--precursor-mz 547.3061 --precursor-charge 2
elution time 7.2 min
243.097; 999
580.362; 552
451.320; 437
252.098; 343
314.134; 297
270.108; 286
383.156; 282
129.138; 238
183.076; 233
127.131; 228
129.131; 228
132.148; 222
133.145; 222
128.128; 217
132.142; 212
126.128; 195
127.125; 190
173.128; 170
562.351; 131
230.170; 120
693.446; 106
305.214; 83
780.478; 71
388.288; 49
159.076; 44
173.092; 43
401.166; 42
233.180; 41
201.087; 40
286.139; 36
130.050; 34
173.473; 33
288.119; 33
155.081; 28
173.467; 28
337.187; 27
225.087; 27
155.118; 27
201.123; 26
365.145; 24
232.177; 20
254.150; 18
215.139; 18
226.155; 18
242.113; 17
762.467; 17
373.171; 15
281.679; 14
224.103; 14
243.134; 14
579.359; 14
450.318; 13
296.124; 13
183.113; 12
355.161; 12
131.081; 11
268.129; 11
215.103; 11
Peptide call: [Acetyl]-AEASIEK[iTRAQ8plex]
Estimated probability: 0.99
Also possible: none
PTMs: acetylation on the N-terminus and an iTRAQ 8-plex tag on K7
Calculated mass: 1092.5970 Da
Backbone bonds with an ion: 5 of 6
Protein match: Glutamine synthetase (GLN1, P32288)
Observed mass: 1092.598 Da
What each peak is: int AS-CO = 131.081, int AS = 159.076, int EA-CO = 173.092, int SI-CO = 173.128, int EA-H2O = 183.076, int SI-H2O = 183.113, int EA = 201.087, int SI = 201.123, a2 = 215.103, int IE-CO = 215.139, b2-H2O = 225.087, b2 = 243.097, int IE = 243.134, int EAS-H2O = 270.108, a3 = 286.139, int EAS = 288.119, b3-H2O = 296.124, intact tag = 305.214, b3 = 314.134, a4 = 373.171, b4-H2O = 383.156, b4 = 401.166, y1 = 451.320, y2-H2O = 562.351, y2 = 580.362, y3 = 693.446, y4-H2O = 762.467, y4 = 780.478

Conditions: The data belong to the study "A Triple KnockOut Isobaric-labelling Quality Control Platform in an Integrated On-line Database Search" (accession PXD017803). Sample: Saccharomyces cerevisiae. For digestion, trypsin was used. Dissociation method: HCD.